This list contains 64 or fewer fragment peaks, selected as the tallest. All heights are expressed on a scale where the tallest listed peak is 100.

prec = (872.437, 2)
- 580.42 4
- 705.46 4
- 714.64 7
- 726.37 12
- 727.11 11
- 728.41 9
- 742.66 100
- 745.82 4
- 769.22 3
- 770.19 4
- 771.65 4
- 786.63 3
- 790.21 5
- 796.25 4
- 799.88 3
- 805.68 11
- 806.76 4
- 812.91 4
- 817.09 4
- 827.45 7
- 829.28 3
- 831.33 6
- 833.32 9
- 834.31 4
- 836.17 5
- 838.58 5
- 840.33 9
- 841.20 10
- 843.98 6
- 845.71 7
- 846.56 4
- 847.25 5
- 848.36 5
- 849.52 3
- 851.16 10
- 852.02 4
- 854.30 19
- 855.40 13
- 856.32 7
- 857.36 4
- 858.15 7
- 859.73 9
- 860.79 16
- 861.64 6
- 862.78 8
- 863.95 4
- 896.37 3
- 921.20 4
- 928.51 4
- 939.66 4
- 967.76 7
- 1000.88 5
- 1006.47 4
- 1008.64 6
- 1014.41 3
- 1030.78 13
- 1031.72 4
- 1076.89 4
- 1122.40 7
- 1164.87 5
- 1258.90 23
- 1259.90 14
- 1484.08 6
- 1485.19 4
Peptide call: LM[Oxidation]PGAPMPGAPGAPGGPPR (confidence 0.90)
Mods: oxidation on M2 | Molecular formula: C76H122N22O21S2 | Bond coverage: 5 of 18 | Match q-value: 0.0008 | Measured neutral mass: 1742.859 Da
Annotation:
  580.42 y(6)
  714.64 b(7)
  742.66 y(17)²⁺
  805.68 y(9)
  806.76 y(9) M+1
  859.73 y(10)-NH3
  939.66 b(10)
  1030.78 y(12)
  1031.72 y(12) M+1
  1164.87 b(13)
  1258.90 y(14)
  1259.90 y(14) M+1
  1484.08 y(17)
  1485.19 y(17) M+1

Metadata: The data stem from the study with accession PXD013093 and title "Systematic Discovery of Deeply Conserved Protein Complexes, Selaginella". Sampled organism(s): Selaginella moellendorffii. Sample conditions: run type: fraction series; material: green tissue; extract: native protein extract, size exclusion chromatography; fraction: SEC fraction 04. The peptides result from digestion with trypsin. Spectrometer: Orbitrap Fusion Lumos. Expect fragment mass errors of up to 0.5 m/z.